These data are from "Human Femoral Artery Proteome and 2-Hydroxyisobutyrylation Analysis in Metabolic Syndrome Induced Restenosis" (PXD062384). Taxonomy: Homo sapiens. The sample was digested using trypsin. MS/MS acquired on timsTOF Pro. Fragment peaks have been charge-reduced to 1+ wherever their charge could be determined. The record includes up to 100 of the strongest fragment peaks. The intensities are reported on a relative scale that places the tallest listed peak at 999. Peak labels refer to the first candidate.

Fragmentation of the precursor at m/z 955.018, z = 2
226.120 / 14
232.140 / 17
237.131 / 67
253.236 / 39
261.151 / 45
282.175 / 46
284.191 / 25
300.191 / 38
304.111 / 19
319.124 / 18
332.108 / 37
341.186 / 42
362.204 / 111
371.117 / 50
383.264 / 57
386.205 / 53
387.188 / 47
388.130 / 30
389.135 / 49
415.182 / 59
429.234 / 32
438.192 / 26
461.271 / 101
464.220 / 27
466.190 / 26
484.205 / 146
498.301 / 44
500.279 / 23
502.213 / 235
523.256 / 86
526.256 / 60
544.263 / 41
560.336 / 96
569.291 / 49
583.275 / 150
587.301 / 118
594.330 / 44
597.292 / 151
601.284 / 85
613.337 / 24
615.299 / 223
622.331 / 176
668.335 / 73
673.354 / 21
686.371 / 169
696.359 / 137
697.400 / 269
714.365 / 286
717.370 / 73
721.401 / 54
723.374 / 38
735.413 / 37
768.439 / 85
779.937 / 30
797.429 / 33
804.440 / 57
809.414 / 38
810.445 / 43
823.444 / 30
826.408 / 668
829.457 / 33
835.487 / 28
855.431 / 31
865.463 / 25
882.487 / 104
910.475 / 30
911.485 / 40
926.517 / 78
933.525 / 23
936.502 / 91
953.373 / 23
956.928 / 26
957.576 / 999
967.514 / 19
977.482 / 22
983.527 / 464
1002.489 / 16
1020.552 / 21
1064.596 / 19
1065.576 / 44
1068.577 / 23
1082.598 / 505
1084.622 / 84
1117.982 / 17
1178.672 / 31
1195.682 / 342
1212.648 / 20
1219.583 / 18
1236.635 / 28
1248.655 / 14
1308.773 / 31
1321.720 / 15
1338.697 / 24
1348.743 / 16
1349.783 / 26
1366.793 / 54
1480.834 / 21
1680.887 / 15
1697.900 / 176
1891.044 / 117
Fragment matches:
261.151  y2
300.191  b3
332.108  int SED
362.204  y3
383.264  int GLIV
386.205  int VTNA
415.182  int EDGL
429.234  b4
461.271  y4
526.256  b5-H2O
544.263  b5
560.336  y5
583.275  b6-H2O
601.284  b6
686.371  a7
696.359  b7-H2O
697.400  y6
714.365  b7
768.439  y7
865.463  y8-NH3
882.487  y8
926.517  b9
983.527  y9
1064.596  y10-H2O
1065.576  y10-NH3
1082.598  y10
1178.672  y11-NH3
1195.682  y11
1212.648  b12
1308.773  y12
1348.743  y13-NH3
1480.834  y14
Match: IVSEDGLIVTNAHVVTNK (confidence 0.90)
Molecular formula: C83H141N23O28
Monoisotopic mass: 1908.0316 Da
Explained intensity: 42%
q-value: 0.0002
Species: Homo sapiens
Peptide ends: one end was not made by the enzyme